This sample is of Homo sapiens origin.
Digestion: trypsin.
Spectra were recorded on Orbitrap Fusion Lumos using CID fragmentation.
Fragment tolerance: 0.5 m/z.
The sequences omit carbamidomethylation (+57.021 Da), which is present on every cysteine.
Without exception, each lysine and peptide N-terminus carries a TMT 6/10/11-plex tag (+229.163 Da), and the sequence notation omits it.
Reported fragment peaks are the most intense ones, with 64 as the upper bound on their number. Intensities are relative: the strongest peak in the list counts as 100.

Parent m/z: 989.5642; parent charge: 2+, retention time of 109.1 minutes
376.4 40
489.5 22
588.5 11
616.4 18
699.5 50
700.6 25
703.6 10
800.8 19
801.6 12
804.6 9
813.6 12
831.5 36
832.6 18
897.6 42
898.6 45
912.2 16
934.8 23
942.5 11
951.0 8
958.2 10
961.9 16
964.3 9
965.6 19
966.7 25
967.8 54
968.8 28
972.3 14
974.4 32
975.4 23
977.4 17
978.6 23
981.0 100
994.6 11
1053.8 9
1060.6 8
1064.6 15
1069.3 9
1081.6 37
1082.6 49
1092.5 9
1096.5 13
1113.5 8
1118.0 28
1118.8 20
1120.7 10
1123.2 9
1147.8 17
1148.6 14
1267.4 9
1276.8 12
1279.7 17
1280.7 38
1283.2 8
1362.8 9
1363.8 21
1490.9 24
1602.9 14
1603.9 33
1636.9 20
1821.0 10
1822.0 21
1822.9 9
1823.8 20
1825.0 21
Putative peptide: LGSESQYSPTPLLK
Assignment confidence: almost certain, 99%
Alternative assignments: n/a
Modifications: only the fixed ones | Molecular formula: C84[13C]8H150N18[15N]2O27 | Precursor mass error: -2.5 ppm | Bond coverage: 7 of 13 | Taxon: Homo sapiens | Observed mass: 1977.114 Da
Fragment ions: 981.0 -> prec-H2O 2+, 699.5 -> y4, 897.6 -> y6, 376.4 -> y1, 1081.6 -> b8, 831.5 -> b6, 700.6 -> y4 iso1, 966.7 -> y7-H2O, 489.5 -> y2, 832.6 -> b6 iso1, 616.4 -> b4, 1147.8 -> y8, 1279.7 -> b10, 1064.6 -> b8-NH3, 1602.9 -> b13, 1148.6 -> y8 iso1, 813.6 -> b6-H2O, 994.6 -> b7, 588.5 -> a4, 1362.8 -> y10